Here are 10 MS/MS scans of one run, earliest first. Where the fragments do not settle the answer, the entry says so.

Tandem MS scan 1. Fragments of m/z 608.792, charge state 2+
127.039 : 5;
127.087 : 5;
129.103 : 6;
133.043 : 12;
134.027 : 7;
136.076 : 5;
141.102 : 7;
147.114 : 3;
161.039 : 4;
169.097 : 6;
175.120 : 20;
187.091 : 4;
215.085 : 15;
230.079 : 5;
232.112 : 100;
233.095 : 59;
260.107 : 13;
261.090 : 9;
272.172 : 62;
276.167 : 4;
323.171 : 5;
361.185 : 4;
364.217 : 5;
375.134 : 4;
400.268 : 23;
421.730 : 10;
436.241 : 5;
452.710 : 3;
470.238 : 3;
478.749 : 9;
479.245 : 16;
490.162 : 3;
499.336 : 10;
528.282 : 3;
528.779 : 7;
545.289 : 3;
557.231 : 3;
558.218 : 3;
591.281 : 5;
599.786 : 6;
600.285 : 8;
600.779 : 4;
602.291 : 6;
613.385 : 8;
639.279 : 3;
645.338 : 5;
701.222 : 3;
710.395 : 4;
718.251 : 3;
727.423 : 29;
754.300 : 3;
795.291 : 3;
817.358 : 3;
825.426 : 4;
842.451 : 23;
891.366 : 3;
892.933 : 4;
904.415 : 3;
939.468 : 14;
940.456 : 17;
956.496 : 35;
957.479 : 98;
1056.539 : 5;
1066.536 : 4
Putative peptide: C[Carbamidomethyl]VN[Deamidated]DNNVKPR
How sure: 99%
Calculated mass: 1215.5666 Da
Matched intensity: 67%
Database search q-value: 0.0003
Matched peaks: 133.043 (a1) | 175.120 (y1) | 230.079 (internal-DN) | 232.112 (a2) | 260.107 (b2) | 272.172 (y2) | 364.217 (y6²⁺) | 375.134 (b3) | 400.268 (y3) | 421.730 (y7²⁺) | 470.238 (y8-H2O²⁺) | 479.245 (y8²⁺) | 490.162 (b4) | 499.336 (y4) | 528.779 (y9²⁺) | 599.786 (prec-H2O²⁺) | 600.285 (prec-NH3²⁺) | 613.385 (y5) | 701.222 (b6-NH3) | 710.395 (y6-NH3) | 718.251 (b6) | 727.423 (y6) | 825.426 (y7-NH3) | 842.451 (y7) | 939.468 (y8-H2O) | 940.456 (y8-NH3) | 957.479 (y8) | 1056.539 (y9)

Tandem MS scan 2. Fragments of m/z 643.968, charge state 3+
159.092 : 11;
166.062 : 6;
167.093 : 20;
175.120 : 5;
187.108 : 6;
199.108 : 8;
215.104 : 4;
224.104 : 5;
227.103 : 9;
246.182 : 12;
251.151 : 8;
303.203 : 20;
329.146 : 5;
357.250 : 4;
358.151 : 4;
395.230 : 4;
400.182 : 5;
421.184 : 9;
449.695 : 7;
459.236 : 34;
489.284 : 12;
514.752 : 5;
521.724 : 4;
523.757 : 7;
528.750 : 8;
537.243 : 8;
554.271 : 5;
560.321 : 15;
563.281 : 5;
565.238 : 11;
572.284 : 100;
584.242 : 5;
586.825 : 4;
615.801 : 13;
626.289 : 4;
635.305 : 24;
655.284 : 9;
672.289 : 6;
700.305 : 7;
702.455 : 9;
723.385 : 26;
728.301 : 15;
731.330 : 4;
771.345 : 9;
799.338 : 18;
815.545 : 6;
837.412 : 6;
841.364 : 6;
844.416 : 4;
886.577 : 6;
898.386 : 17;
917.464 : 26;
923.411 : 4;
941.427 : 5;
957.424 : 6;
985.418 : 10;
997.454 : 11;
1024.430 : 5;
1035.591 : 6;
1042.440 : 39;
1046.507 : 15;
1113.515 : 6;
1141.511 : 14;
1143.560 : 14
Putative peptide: unassigned

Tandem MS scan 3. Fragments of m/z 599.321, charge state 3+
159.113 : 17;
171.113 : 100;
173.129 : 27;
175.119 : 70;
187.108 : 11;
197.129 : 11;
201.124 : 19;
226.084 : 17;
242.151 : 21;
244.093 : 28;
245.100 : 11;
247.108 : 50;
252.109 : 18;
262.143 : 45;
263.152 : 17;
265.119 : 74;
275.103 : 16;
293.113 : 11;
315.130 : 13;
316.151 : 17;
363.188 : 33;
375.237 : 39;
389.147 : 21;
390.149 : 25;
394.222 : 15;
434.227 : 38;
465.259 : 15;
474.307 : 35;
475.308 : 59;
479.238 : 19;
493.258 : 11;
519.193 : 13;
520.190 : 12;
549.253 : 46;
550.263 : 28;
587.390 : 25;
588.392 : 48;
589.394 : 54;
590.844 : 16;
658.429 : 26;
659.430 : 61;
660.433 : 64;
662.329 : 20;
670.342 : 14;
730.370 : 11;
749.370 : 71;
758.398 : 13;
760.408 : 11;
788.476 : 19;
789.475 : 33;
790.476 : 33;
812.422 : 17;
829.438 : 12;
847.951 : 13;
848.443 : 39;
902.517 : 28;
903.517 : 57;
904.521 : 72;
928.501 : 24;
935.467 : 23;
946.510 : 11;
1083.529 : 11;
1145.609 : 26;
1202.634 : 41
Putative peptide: VAAVNHGPLSVSIDATDK via the M+2 peak
How sure: 99%
Calculated mass: 1792.9319 Da
Matched intensity: 32%
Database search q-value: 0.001
Matched peaks: 171.113 (b2) | 242.151 (b3) | 262.143 (y2) | 316.151 (internal-SID) | 363.188 (y3) | 434.227 (y4) | 549.253 (y5) | 662.329 (y6) | 670.342 (y13²⁺) | 749.370 (y7) | 758.398 (b16-NH3²⁺) | 812.422 (y16²⁺) | 847.951 (y17²⁺) | 848.443 (y8) | 928.501 (b10-H2O) | 935.467 (y9) | 946.510 (b10) | 1145.609 (y11) | 1202.634 (y12)

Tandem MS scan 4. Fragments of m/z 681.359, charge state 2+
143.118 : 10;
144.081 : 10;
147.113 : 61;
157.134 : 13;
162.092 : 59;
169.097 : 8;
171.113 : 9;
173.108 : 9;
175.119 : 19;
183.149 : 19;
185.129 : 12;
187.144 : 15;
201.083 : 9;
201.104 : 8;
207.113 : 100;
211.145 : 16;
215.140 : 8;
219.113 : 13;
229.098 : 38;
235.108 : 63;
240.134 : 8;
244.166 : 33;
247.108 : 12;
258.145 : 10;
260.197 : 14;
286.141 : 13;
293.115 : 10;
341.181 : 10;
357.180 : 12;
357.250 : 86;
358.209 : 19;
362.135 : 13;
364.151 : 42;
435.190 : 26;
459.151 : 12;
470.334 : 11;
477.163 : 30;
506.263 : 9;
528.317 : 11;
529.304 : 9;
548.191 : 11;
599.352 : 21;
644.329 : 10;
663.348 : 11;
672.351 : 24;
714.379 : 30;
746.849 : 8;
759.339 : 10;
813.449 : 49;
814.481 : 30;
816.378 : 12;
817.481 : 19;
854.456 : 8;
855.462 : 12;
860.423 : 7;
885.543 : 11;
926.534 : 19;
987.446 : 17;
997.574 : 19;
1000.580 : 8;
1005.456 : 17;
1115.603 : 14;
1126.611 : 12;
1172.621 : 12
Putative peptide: AYEAIVDAGLNPK via the M+1 peak
How sure: 99%
Calculated mass: 1359.7034 Da
Matched intensity: 48%
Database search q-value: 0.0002
Matched peaks: 143.118 (internal-GL-CO) | 147.113 (y1) | 157.134 (internal-AI-CO) | 171.113 (internal-GL) | 185.129 (internal-AI) | 207.113 (a2) | 235.108 (b2) | 244.166 (y2) | 286.141 (internal-VDA) | 293.115 (internal-YE) | 341.181 (y3-NH3) | 357.180 (internal-DAGL) | 358.209 (y3) | 364.151 (b3) | 435.190 (b4) | 528.317 (y5) | 599.352 (y6) | 672.351 (prec-NH3²⁺) | 714.379 (y7) | 813.449 (y8) | 926.534 (y9) | 997.574 (y10) | 1126.611 (y11)

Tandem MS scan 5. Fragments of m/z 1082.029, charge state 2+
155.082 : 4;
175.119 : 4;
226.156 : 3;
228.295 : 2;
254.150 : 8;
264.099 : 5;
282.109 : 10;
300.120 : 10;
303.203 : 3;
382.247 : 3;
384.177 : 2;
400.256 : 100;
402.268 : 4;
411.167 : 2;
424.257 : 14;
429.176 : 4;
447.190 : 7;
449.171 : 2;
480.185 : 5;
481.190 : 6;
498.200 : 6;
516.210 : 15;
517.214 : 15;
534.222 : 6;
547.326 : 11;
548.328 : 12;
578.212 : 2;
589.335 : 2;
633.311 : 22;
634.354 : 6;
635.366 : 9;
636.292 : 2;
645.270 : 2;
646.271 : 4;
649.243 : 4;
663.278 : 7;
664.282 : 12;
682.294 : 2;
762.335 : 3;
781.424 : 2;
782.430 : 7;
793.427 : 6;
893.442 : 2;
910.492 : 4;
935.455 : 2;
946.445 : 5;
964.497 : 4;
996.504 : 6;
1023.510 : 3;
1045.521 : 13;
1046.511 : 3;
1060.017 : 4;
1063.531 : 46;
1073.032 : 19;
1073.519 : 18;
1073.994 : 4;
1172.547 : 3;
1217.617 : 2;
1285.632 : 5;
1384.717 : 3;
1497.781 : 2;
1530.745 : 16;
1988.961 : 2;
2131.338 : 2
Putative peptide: [Acetyl]-EYNEALVLSRPTDTWGNR
How sure: 40%
Not ruled out: another sequence or form, 60%
Matched peaks: 175.119 (y1) | 449.171 (b3) | 578.212 (b4) | 633.311 (y5) | 649.243 (b5) | 762.335 (b6) | 793.427 (y14²⁺) | 946.445 (y8) | 996.504 (y17²⁺) | 1073.032 (prec-H2O²⁺) | 1073.519 (prec-NH3²⁺) | 1172.547 (y10-NH3) | 1217.617 (b10) | 1285.632 (y11-NH3) | 1384.717 (y12-NH3) | 1497.781 (y13-NH3) | 1530.745 (b13) | 1988.961 (b17)

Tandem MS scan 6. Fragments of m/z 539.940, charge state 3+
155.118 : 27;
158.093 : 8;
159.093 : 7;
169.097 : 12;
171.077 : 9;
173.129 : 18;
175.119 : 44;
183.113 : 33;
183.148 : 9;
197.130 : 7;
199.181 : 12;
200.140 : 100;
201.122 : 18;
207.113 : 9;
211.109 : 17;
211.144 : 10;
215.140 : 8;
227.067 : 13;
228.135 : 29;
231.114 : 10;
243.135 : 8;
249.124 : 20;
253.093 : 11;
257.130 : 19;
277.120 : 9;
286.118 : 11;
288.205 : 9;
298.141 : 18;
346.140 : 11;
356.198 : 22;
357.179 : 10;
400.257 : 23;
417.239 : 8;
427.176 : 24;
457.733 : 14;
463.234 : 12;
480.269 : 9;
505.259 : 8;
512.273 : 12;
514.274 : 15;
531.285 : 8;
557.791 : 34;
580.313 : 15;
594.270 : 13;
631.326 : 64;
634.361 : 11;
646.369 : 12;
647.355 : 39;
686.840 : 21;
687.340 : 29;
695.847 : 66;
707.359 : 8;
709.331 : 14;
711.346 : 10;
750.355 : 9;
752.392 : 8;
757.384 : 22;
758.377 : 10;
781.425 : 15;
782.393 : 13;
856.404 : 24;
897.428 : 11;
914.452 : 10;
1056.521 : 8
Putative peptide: DHPLMLQAMYELR via the M+1 peak
How sure: 90%
Calculated mass: 1615.7851 Da
Matched intensity: 14%
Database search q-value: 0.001
Matched peaks: 158.093 (y1-NH3) | 175.119 (y1) | 253.093 (b2) | 288.205 (y2) | 417.239 (y3) | 463.234 (b4) | 512.273 (y8²⁺) | 580.313 (y4) | 594.270 (b5) | 707.359 (b6) | 711.346 (y5) | 782.393 (y6)

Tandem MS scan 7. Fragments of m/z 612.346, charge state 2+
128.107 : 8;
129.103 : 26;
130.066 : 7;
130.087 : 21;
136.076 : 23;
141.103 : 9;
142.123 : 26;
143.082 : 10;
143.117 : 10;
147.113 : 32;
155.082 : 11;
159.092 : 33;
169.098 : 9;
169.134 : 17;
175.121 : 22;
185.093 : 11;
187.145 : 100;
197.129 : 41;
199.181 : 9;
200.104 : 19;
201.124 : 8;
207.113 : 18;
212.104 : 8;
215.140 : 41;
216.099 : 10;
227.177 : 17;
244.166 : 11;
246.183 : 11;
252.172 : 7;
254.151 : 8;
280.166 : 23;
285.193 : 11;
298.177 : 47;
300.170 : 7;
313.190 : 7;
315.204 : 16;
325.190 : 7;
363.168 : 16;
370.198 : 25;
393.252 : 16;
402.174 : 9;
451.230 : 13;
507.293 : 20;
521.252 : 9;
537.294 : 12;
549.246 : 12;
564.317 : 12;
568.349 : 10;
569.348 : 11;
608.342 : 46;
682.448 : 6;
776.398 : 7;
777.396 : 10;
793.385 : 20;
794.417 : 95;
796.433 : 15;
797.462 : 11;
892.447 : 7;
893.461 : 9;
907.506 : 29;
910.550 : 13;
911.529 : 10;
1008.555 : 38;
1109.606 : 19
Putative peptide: ITTLWTNFVK via the M+1 peak
How sure: 99%
Calculated mass: 1221.6758 Da
Matched intensity: 56%
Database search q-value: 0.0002
Matched peaks: 129.103 (y1-H2O) | 130.087 (y1-NH3) | 147.113 (y1) | 159.092 (Imm-W) | 187.145 (a2) | 197.129 (b2-H2O) | 215.140 (b2) | 216.099 (internal-TN) | 246.183 (y2) | 298.177 (b3-H2O) | 300.170 (internal-LW) | 363.168 (internal-TNF) | 393.252 (y3) | 507.293 (y4) | 549.246 (internal-WTNF) | 608.342 (y5) | 777.396 (y6-NH3) | 794.417 (y6) | 907.506 (y7) | 1008.555 (y8) | 1109.606 (y9)

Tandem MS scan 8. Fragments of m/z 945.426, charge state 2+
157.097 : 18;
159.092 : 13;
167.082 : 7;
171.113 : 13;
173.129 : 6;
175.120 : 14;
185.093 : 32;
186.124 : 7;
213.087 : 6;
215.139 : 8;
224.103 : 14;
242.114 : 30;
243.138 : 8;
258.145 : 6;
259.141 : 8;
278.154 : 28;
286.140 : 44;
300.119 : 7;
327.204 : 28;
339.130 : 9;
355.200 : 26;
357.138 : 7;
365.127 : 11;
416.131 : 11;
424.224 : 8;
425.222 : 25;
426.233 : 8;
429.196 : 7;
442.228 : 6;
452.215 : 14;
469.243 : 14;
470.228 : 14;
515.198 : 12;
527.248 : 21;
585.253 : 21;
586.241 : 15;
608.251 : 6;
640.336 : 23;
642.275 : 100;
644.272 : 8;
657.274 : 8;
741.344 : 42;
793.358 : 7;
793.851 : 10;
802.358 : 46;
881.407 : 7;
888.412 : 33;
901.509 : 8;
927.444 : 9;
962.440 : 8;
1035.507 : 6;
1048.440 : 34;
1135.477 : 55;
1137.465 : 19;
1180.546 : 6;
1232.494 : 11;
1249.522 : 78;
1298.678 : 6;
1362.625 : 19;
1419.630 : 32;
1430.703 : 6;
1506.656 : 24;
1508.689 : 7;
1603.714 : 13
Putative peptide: LGDPSGLNSC[Carbamidomethyl]FVGC[Carbamidomethyl]FMK via the M+1 peak
How sure: 99%
Calculated mass: 1887.8318 Da
Matched intensity: 75%
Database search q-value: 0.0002
Matched peaks: 157.097 (internal-VG) | 167.082 (internal-PS-H2O) | 171.113 (b2) | 185.093 (internal-PS) | 213.087 (internal-DP) | 224.103 (internal-PSG-H2O) | 242.114 (internal-PSG) | 258.145 (a3) | 278.154 (y2) | 286.140 (b3) | 300.119 (internal-DPS) | 355.200 (internal-PSGL) | 365.127 (internal-GC[Carbamidomethyl]F) | 425.222 (y3) | 442.228 (a5) | 452.215 (b5-H2O) | 469.243 (internal-PSGLN) | 470.228 (b5) | 527.248 (b6) | 585.253 (y4) | 640.336 (b7) | 642.275 (y5) | 741.344 (y6) | 793.358 (y14-H2O²⁺) | 793.851 (y14-NH3²⁺) | 802.358 (y14²⁺) | 888.412 (y7) | 1048.440 (y8) | 1135.477 (y9) | 1232.494 (y10-NH3) | 1249.522 (y10) | 1419.630 (y12) | 1506.656 (y13) | 1603.714 (y14)

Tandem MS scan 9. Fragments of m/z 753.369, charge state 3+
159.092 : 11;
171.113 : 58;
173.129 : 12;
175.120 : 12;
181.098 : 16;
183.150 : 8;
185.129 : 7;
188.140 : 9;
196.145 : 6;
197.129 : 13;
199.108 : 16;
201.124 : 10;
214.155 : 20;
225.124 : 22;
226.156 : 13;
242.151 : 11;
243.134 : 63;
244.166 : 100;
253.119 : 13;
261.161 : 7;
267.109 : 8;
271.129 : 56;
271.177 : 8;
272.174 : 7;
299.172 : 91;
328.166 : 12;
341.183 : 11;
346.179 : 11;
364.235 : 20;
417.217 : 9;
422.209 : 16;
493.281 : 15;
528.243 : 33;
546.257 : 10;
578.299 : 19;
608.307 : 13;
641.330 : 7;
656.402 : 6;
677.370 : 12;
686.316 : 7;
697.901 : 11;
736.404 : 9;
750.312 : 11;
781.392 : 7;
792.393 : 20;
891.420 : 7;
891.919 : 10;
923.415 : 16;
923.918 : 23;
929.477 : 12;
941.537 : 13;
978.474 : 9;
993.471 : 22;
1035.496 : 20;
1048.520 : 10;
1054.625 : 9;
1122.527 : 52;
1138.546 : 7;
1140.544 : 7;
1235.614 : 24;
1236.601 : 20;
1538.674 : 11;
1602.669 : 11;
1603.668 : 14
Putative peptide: GLQIPTFAEC[Carbamidomethyl]FPDKFM[Oxidation]DPK via the M+1 peak
How sure: 85%
Not ruled out: another sequence or form, 15%
Calculated mass: 2256.0595 Da
Matched intensity: 42%
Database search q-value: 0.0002
Matched peaks: 171.113 (b2) | 226.156 (y2-H2O) | 244.166 (y2) | 271.177 (a3) | 299.172 (b3) | 328.166 (internal-PTF-H2O) | 341.183 (y3-H2O) | 346.179 (internal-PTF) | 417.217 (internal-PTFA) | 546.257 (internal-PTFAE) | 750.312 (internal-PDKFM[Oxidation]D) | 781.392 (y6) | 891.420 (y15-CH4SO²⁺) | 891.919 (y15-CH4SO²⁺ iso1) | 923.415 (y15²⁺) | 923.918 (y15²⁺ iso1) | 929.477 (y8-CH4SO) | 993.471 (y8) | 1122.527 (y9-H2O) | 1140.544 (y9)

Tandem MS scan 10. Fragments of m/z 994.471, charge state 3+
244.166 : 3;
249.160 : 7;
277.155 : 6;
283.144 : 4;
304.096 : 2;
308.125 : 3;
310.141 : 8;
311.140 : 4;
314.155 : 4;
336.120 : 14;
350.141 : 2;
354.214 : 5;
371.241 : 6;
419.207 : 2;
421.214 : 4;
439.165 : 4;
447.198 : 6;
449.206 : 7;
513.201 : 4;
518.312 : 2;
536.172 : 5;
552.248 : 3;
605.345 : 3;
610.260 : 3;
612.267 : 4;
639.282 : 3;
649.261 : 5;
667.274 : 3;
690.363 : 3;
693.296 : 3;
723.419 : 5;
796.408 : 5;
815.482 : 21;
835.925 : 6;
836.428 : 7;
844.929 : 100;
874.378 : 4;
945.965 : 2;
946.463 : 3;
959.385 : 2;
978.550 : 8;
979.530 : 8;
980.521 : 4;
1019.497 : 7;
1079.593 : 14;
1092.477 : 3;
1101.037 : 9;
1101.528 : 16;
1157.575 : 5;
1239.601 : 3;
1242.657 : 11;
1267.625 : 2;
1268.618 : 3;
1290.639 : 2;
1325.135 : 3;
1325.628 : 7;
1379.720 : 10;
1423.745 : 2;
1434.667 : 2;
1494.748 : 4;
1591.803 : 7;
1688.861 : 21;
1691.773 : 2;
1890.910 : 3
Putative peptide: ISMN[Deamidated]GYIYFSDPPDHYTYPLSFPVR via the M+1 peak
How sure: 90%
Calculated mass: 2979.3789 Da
Matched intensity: 79%
Matched peaks: 249.160 (internal-YI-CO) | 277.155 (internal-YI) | 283.144 (internal-YF-CO) | 304.096 (internal-MN[Deamidated]G) | 310.141 (internal-DPP) | 311.140 (internal-YF) | 314.155 (b3-H2O) | 336.120 (internal-N[Deamidated]GY) | 354.214 (y3-NH3) | 371.241 (y3) | 447.198 (b4) | 449.206 (internal-N[Deamidated]GYI) | 513.201 (internal-YFSD) | 518.312 (y4) | 605.345 (y5) | 639.282 (a6) | 649.261 (b6-H2O) | 667.274 (b6) | 690.363 (y11²⁺) | 796.408 (y13²⁺) | 815.482 (y7) | 835.925 (y14-H2O²⁺) | 836.428 (y14-NH3²⁺) | 844.929 (y14²⁺) | 945.965 (y16²⁺) | 946.463 (y16²⁺ iso1) | 978.550 (y8) | 1019.497 (y17²⁺) | 1079.593 (y9) | 1101.037 (y18²⁺) | 1157.575 (y19²⁺) | 1242.657 (y10) | 1267.625 (y21²⁺) | 1325.135 (y22²⁺) | 1325.628 (y22²⁺ iso1) | 1379.720 (y11) | 1494.748 (y12) | 1591.803 (y13) | 1688.861 (y14) | 1890.910 (y16)

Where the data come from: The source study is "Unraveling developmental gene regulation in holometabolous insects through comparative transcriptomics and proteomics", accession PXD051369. The sample comes from Bombyx mori. Recorded for this sample: material: whole animal; time: pupa, day 3 post-pupation; stage: pupa. The peptides result from digestion with trypsin. For these measurements the instrument was Orbitrap Exploris 480 and fragmentation was done by HCD.